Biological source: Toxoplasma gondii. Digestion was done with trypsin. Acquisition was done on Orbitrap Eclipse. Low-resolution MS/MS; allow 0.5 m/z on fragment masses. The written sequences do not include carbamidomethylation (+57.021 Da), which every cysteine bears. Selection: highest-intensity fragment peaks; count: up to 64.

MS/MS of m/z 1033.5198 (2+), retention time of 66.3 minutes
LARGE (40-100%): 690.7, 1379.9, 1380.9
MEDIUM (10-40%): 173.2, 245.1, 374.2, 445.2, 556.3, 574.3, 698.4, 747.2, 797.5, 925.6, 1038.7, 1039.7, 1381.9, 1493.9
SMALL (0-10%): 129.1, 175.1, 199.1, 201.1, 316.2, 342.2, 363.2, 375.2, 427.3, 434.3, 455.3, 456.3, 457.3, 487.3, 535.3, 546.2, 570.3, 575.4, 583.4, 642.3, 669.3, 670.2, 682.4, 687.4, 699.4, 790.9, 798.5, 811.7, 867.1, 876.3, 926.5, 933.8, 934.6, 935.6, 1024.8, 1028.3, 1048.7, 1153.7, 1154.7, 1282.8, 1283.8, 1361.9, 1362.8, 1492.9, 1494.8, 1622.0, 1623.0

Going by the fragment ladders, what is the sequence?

The precursor is at m/z 1033.5198, its charge is 2+, and its neutral mass is 2065.025 Da.

y ladder, read from the C-terminal end, beginning with water plus a proton (19.018):
y1 175.1: +156.1 = R
y3 363.2: +188.1 = perhaps G + M, or S + T (order unknown)
y4 434.3: +71.1 = A
y5 535.3: +101.0 = T
y6 698.4: +163.1 = Y
y7 797.5: +99.1 = V
y8 925.6: +128.1 = K/Q
y9 1038.7: +113.1 = L/I
y10 1153.7: +115.0 = D
y11 1282.8: +129.1 = E
y12 1379.9: +97.1 = P
y13 1492.9: +113.0 = L/I
y14 1622.0: +129.1 = E
Taking the last y ion from MH+ leaves 444.0 = a stretch of undetermined residues

b ions, from the N-terminus, starting at a proton (1.007):
b2 201.1: +200.1 = perhaps A + E, or L/I + S, or T + V (order unknown)
b3 316.2: +115.1 = D
b4 445.2: +129.0 = E
b5 574.3: +129.1 = E
b6 687.4: +113.1 = L/I

Result: [200.1]DEELPEDL(K/Q)VYTA[188.1]R, incomplete where a mass is shown. Each L may be isoleucine.

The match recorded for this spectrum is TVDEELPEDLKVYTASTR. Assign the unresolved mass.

200.1 = TV (calculated 200.116)
188.1 = ST (calculated 188.080)
Its calculated mass is 2065.022 Da, and the precursor gives 2065.025.

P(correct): 99%
What each peak is: y_1+ at 175.1, y_3+ at 363.2, y_4+ at 434.3, y_5+ at 535.3, y_6+ at 698.4, y_7+ at 797.5, y_8+ at 925.6, y_9+ at 1038.7, y_10+ at 1153.7, y_11+ at 1282.8, y_12+ at 1379.9, y_12++ at 690.7, y_13+ at 1492.9, y_13++ at 747.2, y_14+ at 1622.0, y_14++ at 811.7, b_2+ at 201.1, b_3+ at 316.2, b_4+ at 445.2, b_5+ at 574.3, b_6+ at 687.4, y_12-H2O+ at 1361.9, y_12-NH3+ at 1362.8, y_15-H2O++ at 867.1, b_4-H2O+ at 427.3, b_5-H2O+ at 556.3, b_6-H2O+ at 669.3, a_2+ at 173.2, a_5+ at 546.2, precursor-H2O++ at 1024.8, b_5+ isotope at 575.4, b_6-H2O+ isotope at 670.2, y_6+ isotope at 699.4, y_7+ isotope at 798.5, y_8+ isotope at 926.5, y_9+ isotope at 1039.7, y_10+ isotope at 1154.7, y_11+ isotope at 1283.8, y_12+ isotope at 1380.9